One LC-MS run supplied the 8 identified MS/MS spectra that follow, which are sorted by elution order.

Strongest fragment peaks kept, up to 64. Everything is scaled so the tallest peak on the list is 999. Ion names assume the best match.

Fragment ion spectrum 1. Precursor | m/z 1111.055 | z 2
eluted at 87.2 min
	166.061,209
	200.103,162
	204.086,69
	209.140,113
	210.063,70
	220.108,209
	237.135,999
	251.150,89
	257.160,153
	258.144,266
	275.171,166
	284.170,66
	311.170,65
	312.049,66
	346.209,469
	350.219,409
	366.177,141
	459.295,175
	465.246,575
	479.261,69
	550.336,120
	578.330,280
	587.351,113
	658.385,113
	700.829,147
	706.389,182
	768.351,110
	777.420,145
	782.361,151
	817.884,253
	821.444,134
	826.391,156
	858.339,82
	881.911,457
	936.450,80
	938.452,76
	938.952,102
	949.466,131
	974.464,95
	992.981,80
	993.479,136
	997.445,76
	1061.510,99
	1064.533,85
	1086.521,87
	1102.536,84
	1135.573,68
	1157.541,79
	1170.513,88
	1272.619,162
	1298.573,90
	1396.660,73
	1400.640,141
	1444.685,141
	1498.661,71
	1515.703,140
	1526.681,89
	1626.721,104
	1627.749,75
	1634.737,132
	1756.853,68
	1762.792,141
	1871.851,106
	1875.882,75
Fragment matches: 275.171 [y2 +QK] | 346.209 [y3 +A] | 459.295 [y4 +I] | 587.351 [y5 +Q] | 658.385 [y6 +A] | 821.444 [y7 +Y] | 1064.533 [y9 +QD] | 1135.573 [y10 +A] | 1272.619 [y11 +H] | 1444.685 [y13 +GD] | 1515.703 [y14 +A] | 1756.853 [y16 +IQ] | 1871.851 [y17 +D] | 936.450 [y17++] | 992.981 [y18++ +L] | 1061.510 [y19++ +H] | 237.135 [b2 +VH] | 350.219 [b3 +L] | 465.246 [b4 +D] | 578.330 [b5 +I] | 706.389 [b6 +Q] | 777.420 [b7 +A] | 949.466 [b9 +GD] | 1086.521 [b10 +H] | 1400.640 [b13 +AQD] | 700.829 [b13++] | 782.361 [b14++ +Y] | 1634.737 [b15 +A] | 817.884 [b15++] | 1762.792 [b16 +Q] | 881.911 [b16++] | 1875.882 [b17 +I] | 938.452 [b17++] | 257.160 [y2-H2O] | 258.144 [y2-NH3] | 1626.721 [y15-NH3] | 209.140 [a2] | 550.336 [a5] | 1102.536 [prec-NH3++] | 200.103 [internal QA] | 251.150 [internal HL] | 366.177 [internal HLD] | 479.261 [internal HLDI] | 938.952 [b17++ 13C] | 993.479 [y18++ 13C]
Best candidate: VHLDIQAGDHAQDYAQIAQK, probability 99%

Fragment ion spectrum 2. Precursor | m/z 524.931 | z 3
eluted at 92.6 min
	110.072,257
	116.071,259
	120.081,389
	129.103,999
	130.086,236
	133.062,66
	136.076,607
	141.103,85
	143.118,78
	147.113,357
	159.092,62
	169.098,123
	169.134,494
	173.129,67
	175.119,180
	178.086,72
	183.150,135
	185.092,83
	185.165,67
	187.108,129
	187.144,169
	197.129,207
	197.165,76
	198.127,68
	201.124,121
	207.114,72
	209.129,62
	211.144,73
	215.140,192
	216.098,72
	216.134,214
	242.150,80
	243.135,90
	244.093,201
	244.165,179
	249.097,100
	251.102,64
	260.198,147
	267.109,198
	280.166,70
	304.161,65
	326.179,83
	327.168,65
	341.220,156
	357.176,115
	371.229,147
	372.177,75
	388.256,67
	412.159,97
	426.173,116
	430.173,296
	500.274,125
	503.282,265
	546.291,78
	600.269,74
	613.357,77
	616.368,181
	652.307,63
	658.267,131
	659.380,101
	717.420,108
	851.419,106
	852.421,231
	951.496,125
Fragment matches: 116.071 [y1 +P] | 244.165 [y2 +K] | 267.109 [b2 +EH] | 430.173 [b3 +Y] | 658.267 [b5 +PM] | 249.097 [b2-H2O] | 412.159 [b3-H2O] | 110.072 [immonium H] | 136.076 [immonium Y]
Best candidate: EHYPMLETLQSKP, probability 90%
Probably co-isolated: KIEELNETIDQLK/3 at m/z 524.96, with 147.113 [y1] | 260.198 [y2] | 371.229 [b3] | 388.256 [y3] | 500.274 [b4] | 503.282 [y4] | 613.357 [b5] | 616.368 [y5] | 717.420 [y6]

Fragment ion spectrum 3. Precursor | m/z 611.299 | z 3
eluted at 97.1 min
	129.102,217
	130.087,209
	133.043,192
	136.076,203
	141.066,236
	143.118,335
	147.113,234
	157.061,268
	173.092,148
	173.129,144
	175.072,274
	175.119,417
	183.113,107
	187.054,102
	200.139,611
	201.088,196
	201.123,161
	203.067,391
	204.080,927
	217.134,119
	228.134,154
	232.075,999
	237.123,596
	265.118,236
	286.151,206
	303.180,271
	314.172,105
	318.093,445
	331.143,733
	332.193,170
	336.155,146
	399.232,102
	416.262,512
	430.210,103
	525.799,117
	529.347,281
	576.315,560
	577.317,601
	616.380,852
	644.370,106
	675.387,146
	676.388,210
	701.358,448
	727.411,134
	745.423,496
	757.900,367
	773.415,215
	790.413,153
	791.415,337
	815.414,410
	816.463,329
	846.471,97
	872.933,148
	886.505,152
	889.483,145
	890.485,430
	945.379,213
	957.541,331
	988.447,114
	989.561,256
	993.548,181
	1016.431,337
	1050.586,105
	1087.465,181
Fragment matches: 175.119 [y1 +R] | 303.180 [y2 +Q] | 416.262 [y3 +L] | 529.347 [y4 +L] | 616.380 [y5 +S] | 745.423 [y6 +E] | 816.463 [y7 +A] | 701.358 [y13++] | 757.900 [y14++ +L] | 815.414 [y15++ +D] | 872.933 [y16++ +D] | 203.067 [b2 +SD] | 318.093 [b3 +D] | 1016.431 [b10] | 1087.465 [b11 +A] | 286.151 [y2-NH3] | 399.232 [y3-NH3] | 727.411 [y6-H2O] | 175.072 [a2]
Best candidate: SDDLGRDEGAAESLLQR, probability 99%
Probably co-isolated: C(cam)AVVDVPFGGAK/2 at m/z 610.31, with 147.113 [y1] | 232.075 [b2] | 331.143 [b3] | 332.193 [y4] | 430.210 [b4] | 576.315 [y6] | 675.387 [y7] | 790.413 [y8] | 889.483 [y9]

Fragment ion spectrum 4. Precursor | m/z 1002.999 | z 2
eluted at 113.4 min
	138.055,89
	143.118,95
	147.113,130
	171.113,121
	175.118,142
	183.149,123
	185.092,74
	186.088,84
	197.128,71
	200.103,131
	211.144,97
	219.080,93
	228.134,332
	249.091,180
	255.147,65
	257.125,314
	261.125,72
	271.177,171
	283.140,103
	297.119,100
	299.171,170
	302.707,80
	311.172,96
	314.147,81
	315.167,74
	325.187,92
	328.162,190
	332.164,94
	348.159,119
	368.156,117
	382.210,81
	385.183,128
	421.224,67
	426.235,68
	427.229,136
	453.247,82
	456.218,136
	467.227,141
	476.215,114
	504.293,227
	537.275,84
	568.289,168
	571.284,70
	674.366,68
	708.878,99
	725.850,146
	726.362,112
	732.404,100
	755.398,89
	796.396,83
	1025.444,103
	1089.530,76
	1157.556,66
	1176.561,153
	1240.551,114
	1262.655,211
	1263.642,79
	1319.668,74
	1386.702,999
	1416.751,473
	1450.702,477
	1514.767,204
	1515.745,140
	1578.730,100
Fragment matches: 175.118 [y1 +R] | 421.224 [y3 +VM(ox)] | 568.289 [y4 +F] | 796.396 [y6 +ID] | 1240.551 [y10] | 1450.702 [y12 +PL] | 725.850 [y12++] | 171.113 [b2 +AV] | 228.134 [b3 +G] | 299.171 [b4 +A] | 427.229 [b5 +Q] | 504.293 [y4-CH4SO] | 732.404 [y6-CH4SO] | 1089.530 [y9-CH4SO] | 1176.561 [y10-CH4SO] | 1386.702 [y12-CH4SO] | 467.227 [b6-NH3] | 537.275 [b7-H2O] | 143.118 [a2] | 271.177 [a4] | 257.125 [internal GAQ] | 314.147 [internal GAQG] | 328.162 [internal AQGA] | 426.235 [internal PLSQ]
Best candidate: AVGAQGAPLSQNDIDFVM(ox)R, probability 99%

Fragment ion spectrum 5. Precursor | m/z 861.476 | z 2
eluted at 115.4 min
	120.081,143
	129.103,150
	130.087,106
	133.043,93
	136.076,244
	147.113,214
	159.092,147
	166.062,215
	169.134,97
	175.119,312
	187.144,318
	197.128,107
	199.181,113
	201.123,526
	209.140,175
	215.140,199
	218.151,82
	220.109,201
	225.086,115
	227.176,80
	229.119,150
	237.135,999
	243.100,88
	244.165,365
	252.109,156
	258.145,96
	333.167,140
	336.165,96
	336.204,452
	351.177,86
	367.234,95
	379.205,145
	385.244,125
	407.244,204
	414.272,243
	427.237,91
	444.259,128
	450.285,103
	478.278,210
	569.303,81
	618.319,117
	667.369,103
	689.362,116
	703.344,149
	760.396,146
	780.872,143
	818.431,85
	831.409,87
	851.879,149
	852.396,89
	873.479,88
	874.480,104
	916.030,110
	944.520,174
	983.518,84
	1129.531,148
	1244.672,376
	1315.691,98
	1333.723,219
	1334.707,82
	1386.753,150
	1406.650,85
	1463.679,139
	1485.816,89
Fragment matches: 147.113 [y1 +K] | 218.151 [y2 +A] | 414.272 [y4 +PV] | 1244.672 [y11] | 1386.753 [y13 +AA] | 1485.816 [y14 +V] | 237.135 [b2 +VH] | 336.204 [b3 +V] | 407.244 [b4 +A] | 478.278 [b5 +A] | 129.103 [y1-H2O] | 130.087 [y1-NH3] | 201.123 [y2-NH3] | 209.140 [a2] | 450.285 [a5] | 427.237 [internal PMVV] | 120.081 [immonium F]
Best candidate: VHVAAPMVVFQEPVAK, probability 99%

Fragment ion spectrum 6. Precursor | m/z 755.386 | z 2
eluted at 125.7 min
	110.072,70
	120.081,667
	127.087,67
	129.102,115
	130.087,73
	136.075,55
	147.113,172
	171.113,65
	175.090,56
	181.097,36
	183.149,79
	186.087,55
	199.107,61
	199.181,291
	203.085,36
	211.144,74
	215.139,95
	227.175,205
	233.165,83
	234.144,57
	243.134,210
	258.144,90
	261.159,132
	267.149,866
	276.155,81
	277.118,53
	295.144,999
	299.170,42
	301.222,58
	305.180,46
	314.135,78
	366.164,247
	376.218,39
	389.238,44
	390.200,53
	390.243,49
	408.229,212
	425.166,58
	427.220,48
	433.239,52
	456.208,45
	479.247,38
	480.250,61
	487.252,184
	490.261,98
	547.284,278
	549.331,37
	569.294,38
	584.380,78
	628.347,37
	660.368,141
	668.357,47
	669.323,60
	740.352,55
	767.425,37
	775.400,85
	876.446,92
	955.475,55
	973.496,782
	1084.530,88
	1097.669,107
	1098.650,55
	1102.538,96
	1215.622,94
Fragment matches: 147.113 [y1 +K] | 234.144 [y2 +S] | 305.180 [y3 +A] | 376.218 [y4 +A] | 433.239 [y5 +G] | 490.261 [y6 +G] | 547.284 [y7 +G] | 660.368 [y8 +L] | 775.400 [y9 +D] | 876.446 [y10 +T] | 973.496 [y11 +P] | 487.252 [y11++] | 1102.538 [y12 +E] | 1215.622 [y13 +L] | 295.144 [b2 +FF] | 408.229 [b3 +L] | 129.102 [y1-H2O] | 130.087 [y1-NH3] | 955.475 [y11-H2O] | 1084.530 [y12-H2O] | 267.149 [a2] | 171.113 [internal LG] | 181.097 [internal PT-H2O] | 186.087 [internal GGA] | 199.107 [internal PT] | 215.139 [internal LE-CO] | 233.165 [internal FL-CO] | 243.134 [internal LE] | 261.159 [internal FL] | 314.135 [internal PTD] | 390.200 [internal FLE] | 427.220 [internal PTDL] | 120.081 [immonium F]
Best candidate: FFLEPTDLGGGAASK, probability 99%

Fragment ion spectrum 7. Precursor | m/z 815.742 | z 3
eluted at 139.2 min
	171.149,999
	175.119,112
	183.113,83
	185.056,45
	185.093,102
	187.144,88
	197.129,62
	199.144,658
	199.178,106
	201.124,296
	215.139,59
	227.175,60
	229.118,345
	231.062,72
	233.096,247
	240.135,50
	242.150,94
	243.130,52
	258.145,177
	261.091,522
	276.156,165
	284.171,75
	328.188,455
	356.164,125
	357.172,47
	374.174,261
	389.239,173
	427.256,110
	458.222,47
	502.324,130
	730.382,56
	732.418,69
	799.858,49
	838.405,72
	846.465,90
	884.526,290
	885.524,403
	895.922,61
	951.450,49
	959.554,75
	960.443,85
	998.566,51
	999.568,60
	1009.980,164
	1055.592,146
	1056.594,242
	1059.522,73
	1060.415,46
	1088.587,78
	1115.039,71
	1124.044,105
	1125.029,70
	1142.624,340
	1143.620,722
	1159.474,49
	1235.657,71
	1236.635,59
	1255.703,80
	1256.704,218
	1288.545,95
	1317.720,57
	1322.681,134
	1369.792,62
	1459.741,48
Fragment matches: 276.156 [y2 +EK] | 389.239 [y3 +L] | 502.324 [y4 +L] | 732.418 [y6 +TE] | 846.465 [y7 +N] | 959.554 [y8 +L] | 1088.587 [y9 +E] | 1235.657 [y10 +F] | 1322.681 [y11 +S] | 1459.741 [y12 +H] | 730.382 [y12++] | 838.405 [y14++ +TD] | 895.922 [y15++ +D] | 960.443 [y16++ +E] | 1009.980 [y17++ +V] | 1059.522 [y18++ +V] | 1124.044 [y19++ +E] | 199.144 [b2 +VV] | 328.188 [b3 +E] | 427.256 [b4 +V] | 258.145 [y2-H2O] | 951.450 [y16-H2O++] | 1115.039 [y19-H2O++] | 171.149 [a2] | 201.124 [internal VE-CO] | 227.175 [internal LL] | 229.118 [internal VE] | 458.222 [internal ELNT]
Best candidate: VVEVVEDTDHSFELNTELLEK, probability 99%

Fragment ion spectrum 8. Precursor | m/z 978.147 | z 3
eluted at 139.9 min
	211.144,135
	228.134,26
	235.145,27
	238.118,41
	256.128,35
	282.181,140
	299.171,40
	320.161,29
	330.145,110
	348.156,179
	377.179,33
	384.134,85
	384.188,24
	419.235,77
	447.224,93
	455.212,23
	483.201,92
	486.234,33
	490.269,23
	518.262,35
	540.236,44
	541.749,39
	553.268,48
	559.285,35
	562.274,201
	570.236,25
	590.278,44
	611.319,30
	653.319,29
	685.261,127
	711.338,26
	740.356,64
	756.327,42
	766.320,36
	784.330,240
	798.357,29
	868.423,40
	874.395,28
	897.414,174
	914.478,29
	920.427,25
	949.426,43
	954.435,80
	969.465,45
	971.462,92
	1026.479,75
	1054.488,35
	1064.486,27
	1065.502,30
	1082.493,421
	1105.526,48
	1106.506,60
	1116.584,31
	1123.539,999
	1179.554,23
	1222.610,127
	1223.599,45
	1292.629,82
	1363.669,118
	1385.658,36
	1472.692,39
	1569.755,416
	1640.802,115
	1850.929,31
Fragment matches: 377.179 [y3 +SDR] | 540.236 [y4 +Y] | 653.319 [y5 +L] | 740.356 [y6 +S] | 868.423 [y7 +Q] | 969.465 [y8 +T] | 1026.479 [y9 +G] | 1123.539 [y10 +P] | 562.274 [y10++] | 1222.610 [y11 +V] | 1385.658 [y12 +Y] | 1472.692 [y13 +S] | 1569.755 [y14 +P] | 1640.802 [y15 +A] | 1850.929 [y17 +PI] | 384.134 [b3 +MDH] | 483.201 [b4 +V] | 570.236 [b5 +S] | 685.261 [b6 +D] | 784.330 [b7 +V] | 897.414 [b8 +L] | 954.435 [b9 +G] | 1082.493 [b10 +Q] | 541.749 [b10++] | 1179.554 [b11 +P] | 590.278 [b11++] | 1292.629 [b12 +I] | 1363.669 [b13 +A] | 1105.526 [y10-H2O] | 1106.506 [y10-NH3] | 553.268 [y10-H2O++] | 766.320 [b7-H2O] | 1064.486 [b10-H2O] | 211.144 [internal PI] | 238.118 [internal APS-H2O] | 256.128 [internal APS] | 282.181 [internal PIA] | 299.171 [internal LGQ] | 330.145 [internal PSY-H2O] | 348.156 [internal PSY] | 384.188 [internal PGTQ] | 447.224 [internal PSYV]
Best candidate: MDHVSDVLGQPIAPSYVPGTQSLYSDR, probability 99%

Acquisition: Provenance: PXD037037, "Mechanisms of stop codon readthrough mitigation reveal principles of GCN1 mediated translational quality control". Organisms in this study: Caenorhabditis elegans and Homo sapiens. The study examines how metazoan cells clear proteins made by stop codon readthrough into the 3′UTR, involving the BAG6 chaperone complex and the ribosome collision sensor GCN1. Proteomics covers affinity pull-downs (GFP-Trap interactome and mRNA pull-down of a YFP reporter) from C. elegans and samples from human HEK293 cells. Proteolytic enzyme: trypsin. Spectra from Q Exactive HF, fragmentation method HCD.